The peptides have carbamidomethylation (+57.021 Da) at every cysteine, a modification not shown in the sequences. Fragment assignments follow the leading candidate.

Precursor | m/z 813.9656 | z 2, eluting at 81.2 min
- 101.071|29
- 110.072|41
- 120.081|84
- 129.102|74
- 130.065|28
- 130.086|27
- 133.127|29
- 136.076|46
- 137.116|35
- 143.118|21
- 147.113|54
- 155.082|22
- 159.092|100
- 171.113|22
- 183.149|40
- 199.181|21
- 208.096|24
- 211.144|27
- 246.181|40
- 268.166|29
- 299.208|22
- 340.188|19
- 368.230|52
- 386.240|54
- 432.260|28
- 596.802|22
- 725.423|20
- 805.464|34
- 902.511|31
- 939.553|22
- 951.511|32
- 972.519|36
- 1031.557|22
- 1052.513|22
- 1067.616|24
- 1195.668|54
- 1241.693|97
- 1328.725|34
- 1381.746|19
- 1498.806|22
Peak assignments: 101.07 -> Imm-Q, 129.10 -> y1-H2O, 130.09 -> y1-NH3, 143.12 -> internal-GL-CO, 147.11 -> y1, 159.09 -> Imm-W, 171.11 -> internal-GL, 183.15 -> internal-PL-CO, 211.14 -> internal-PL, 246.18 -> y2, 299.21 -> b3, 340.19 -> internal-PLE, 368.23 -> b4-H2O, 386.24 -> b4, 432.26 -> y3, 725.42 -> b7, 902.51 -> y7, 939.55 -> b9, 1031.56 -> y8, 1067.62 -> b10, 1195.67 -> b11, 1241.69 -> y10, 1328.73 -> y11, 1381.75 -> b12
Leading candidate: KGLSPLETLQQWVK
Confidence in the match: 99%
Monoisotopic mass: 1625.9141 Da; Error: +1.6 ppm; Species: Homo sapiens; Measured neutral mass: 1625.917 Da; Stretches of unproven order: K1-L3, P5-L6, T8-L9

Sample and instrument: Species: Homo sapiens. Sample conditions: extract: whole proteome; method: triplex SILAC (light/medium/heavy), basic reversed-phase fractionation, Q Exactive; silac mix: light DMSO, medium lenalidomide 1 uM, heavy lenalidomide 10 uM; fraction: 06. Proteins were digested with trypsin. MS2 fragmentation method: HCD.